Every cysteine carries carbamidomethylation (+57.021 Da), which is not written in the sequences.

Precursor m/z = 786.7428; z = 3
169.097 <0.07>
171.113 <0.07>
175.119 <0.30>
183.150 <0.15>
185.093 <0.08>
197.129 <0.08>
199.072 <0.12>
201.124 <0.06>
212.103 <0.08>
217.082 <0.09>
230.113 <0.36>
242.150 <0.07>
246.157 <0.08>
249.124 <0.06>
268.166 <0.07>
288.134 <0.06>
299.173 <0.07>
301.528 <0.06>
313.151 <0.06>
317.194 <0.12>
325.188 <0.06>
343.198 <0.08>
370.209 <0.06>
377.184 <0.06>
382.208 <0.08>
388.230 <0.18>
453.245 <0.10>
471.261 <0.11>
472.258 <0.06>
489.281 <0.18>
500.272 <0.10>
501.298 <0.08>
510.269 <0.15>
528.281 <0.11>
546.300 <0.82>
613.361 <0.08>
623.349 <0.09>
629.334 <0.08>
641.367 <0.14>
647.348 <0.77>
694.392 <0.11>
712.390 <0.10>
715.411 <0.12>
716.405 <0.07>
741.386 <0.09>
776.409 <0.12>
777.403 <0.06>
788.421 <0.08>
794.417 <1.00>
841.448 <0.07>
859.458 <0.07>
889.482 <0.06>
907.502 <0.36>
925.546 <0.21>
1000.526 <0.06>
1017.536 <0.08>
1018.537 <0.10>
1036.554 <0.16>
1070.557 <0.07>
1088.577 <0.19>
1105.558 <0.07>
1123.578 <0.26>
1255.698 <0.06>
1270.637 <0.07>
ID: TGALGAGIAFTGAFSELFTGTAAAR
Reliability: 99%
PTMs: none
Chemical formula: C106H164N28O33
Mass error: +2.1 ppm
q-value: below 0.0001
Neutral mass: 2357.207 Da
Order not fixed by the main ion series: T1-A3, G5-A6, T11-G12
Assigned peaks:
794.417,y(8)
546.300,y(6)
647.348,y(7)
230.113,b(3)
907.502,y(9)
175.119,y(1)
1123.578,y(11)
1088.577,b(13)
388.230,y(4)
489.281,y(5)
1036.554,y(10)
510.269,b(7)-H2O
641.367,b(8)
317.194,y(3)
776.409,y(8)-H2O
199.072,SE-H2O internal
528.281,b(7)
471.261,b(6)
694.392,b(9)-H2O
1018.537,y(10)-H2O
453.245,b(6)-H2O
712.390,b(9)
217.082,SE internal
623.349,b(8)-H2O
246.157,y(2)
212.103,b(3)-H2O
382.208,b(5)-H2O
1017.536,b(12)
343.198,b(4)
629.334,y(7)-H2O
841.448,b(10)-H2O
1070.557,b(13)-H2O
171.113,LG internal
859.458,b(10)
242.150,GAL internal
1105.558,y(11)-H2O
299.173,GALG internal
1270.637,y(12)
249.124,FT internal
889.482,y(9)-H2O
377.184,AFTG internal
472.258,y(5)-NH3
325.188,b(4)-H2O

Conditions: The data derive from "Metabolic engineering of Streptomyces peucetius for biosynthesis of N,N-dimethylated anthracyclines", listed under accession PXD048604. The sample under study is from Streptomyces peucetius subsp. caesius. Peptides were produced with trypsin as the protease. The measurements used Q Exactive HF as the mass spectrometer and HCD for fragmentation.